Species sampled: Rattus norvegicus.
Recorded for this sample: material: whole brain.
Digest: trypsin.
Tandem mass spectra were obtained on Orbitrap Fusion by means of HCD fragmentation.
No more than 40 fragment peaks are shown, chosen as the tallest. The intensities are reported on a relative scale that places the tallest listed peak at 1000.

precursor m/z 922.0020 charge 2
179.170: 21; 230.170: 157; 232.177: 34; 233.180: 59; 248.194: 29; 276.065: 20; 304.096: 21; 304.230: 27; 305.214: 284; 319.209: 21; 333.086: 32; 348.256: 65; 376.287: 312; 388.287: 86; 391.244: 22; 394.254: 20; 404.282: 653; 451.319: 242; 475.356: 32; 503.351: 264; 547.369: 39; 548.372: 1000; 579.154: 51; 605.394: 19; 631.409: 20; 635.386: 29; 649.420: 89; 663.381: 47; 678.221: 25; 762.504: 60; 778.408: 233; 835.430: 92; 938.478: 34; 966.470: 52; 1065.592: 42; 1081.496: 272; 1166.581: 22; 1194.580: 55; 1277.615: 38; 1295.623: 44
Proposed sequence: [+304.2071]-VVC[+57.0215]DGMDLTPK[+304.2071]
Confidence in the match: 0.99
Chemical formula: C67[13C]14H137N15[15N]4O24S2 | Theoretical neutral mass: 1841.9876 Da | Precursor error: +1.0 ppm | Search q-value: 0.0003 | Observed mass: 1841.989 Da | Residues the ladder does not order: none
Peak identities:
  451.319 y1
  548.372 y2
  649.420 y3
  762.504 y4
  1065.592 y7
  404.282 b1
  503.351 b2
  663.381 b3
  778.408 b4
  835.430 b5
  966.470 b6
  1081.496 b7
  1194.580 b8
  1295.623 b9
  631.409 y3-H2O
  1277.615 b9-H2O
  376.287 a1
  475.356 a2
  635.386 a3
  938.478 a6
  1166.581 a8
  276.065 int. C[+57.0215]D
  304.096 int. DGM
  333.086 int. C[+57.0215]DG
  305.214 cleaved tag